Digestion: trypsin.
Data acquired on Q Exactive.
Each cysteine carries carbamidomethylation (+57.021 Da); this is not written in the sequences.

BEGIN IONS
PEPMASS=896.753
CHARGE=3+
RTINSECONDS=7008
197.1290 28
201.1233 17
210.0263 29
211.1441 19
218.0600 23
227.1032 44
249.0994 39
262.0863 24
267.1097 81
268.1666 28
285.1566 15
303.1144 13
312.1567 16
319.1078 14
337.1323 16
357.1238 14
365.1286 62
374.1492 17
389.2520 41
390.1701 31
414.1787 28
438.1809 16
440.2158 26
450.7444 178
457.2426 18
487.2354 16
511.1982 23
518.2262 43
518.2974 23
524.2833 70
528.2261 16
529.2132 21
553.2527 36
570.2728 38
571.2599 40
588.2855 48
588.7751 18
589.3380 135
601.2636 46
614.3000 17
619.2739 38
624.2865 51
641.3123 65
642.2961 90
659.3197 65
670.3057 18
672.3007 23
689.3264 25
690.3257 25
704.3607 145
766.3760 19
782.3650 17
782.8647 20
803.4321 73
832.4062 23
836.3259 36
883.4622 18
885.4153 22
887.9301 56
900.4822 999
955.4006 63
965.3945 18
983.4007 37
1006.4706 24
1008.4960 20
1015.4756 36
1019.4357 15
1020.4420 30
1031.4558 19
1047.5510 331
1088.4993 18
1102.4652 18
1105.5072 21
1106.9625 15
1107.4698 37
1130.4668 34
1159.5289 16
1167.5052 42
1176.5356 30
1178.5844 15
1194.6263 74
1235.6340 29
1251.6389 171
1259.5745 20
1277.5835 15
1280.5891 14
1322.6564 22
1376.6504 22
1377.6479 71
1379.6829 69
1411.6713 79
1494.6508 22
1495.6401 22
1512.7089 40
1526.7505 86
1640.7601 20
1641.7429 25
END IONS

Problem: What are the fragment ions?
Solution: y3 +TIR at 389.25, y4 +E at 518.30, y5 +A at 589.34, y6 +D at 704.36, y7 +V at 803.43, y8 +P at 900.48, y8²⁺ at 450.74, y9 +F at 1047.55, y9²⁺ at 524.28, y10 +F at 1194.63, y11 +G at 1251.64, y12 +C at 1411.67, y13 +T at 1512.71, y15 +GA at 1640.76, y18²⁺ +PEY at 1015.48, b5 at 457.24, b6 +M at 588.29, b7 +A at 659.32, b9 +PE at 885.42, b11 +YG at 1105.51, b12 +A at 1176.54, b13 +T at 1277.58, b15 +CG at 1494.65, y8-NH3 at 883.46, y18-H2O²⁺ at 1006.47, b3-H2O at 268.17, b5-NH3 at 440.22, b6-H2O at 570.27, b6-NH3 at 571.26, b7-H2O at 641.31, b7-NH3 at 642.30, b10-NH3 at 1031.46, b12-NH3 at 1159.53, b13-H2O at 1259.57, internal PV at 197.13, internal CG at 218.06, internal PE at 227.10, internal TC at 262.09, internal IGN at 285.16, internal GNM at 303.11, internal PVD at 312.16, internal TCG at 319.11, internal CGF at 365.13, internal GNMA at 374.15, internal PEY at 390.17, internal PEYGA at 518.23, internal PEYGAT at 619.27

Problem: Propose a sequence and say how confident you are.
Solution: ATIGNMAPEYGATCGFFPVDAETIR (99%)

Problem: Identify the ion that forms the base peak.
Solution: Ion: y8. m/z: 900.4822. Corresponds to the last 8 residues (PVDAETIR), charge 1+.